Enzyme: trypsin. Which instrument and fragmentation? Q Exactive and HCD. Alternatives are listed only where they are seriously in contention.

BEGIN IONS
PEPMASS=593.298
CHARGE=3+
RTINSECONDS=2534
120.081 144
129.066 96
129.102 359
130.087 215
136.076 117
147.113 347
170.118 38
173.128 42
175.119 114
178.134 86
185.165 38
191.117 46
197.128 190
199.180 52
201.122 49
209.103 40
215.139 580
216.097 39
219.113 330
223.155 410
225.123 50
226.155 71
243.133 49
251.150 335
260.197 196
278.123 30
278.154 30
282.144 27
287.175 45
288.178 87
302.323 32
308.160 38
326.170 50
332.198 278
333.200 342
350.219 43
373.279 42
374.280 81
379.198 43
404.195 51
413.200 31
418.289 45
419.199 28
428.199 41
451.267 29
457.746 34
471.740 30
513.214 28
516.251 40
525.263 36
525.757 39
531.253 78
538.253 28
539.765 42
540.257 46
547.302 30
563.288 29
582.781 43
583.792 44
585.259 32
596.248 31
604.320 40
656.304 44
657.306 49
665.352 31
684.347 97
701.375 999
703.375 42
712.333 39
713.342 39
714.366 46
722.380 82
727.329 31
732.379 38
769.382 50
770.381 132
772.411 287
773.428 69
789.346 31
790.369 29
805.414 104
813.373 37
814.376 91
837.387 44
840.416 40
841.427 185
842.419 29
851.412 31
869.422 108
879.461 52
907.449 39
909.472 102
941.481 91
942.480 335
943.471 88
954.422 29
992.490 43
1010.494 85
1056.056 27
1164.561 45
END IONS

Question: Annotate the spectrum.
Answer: y1 at 175.119, y4 at 547.302, y5 at 604.320, y6 at 701.375, y7 at 772.411, y8 at 909.472, b2 at 251.150, b3 at 350.219, b4 at 451.267, b7 at 722.380, b8 at 869.422, y6-NH3 at 684.347, y11-CH4SO at 1164.561, b8-CH4SO at 805.414, b8-H2O at 851.412, b9-CH4SO at 942.480, a2 at 223.155, a8 at 841.427, internal-PGLC(+57.02) at 428.199

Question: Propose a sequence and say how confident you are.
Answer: HLVTVN(+0.98)GM(+15.99)HAPGLC(+57.02)VR
Certainty: 95%
Also possible: none

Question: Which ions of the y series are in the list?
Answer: y1, y4, y5, y6, y7 and y8.

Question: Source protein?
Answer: Prostatic spermine-binding protein (Sbp, P15501), residues 128 to 143.

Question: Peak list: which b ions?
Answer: b2, b3, b4, b7 and b8.

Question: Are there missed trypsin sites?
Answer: No.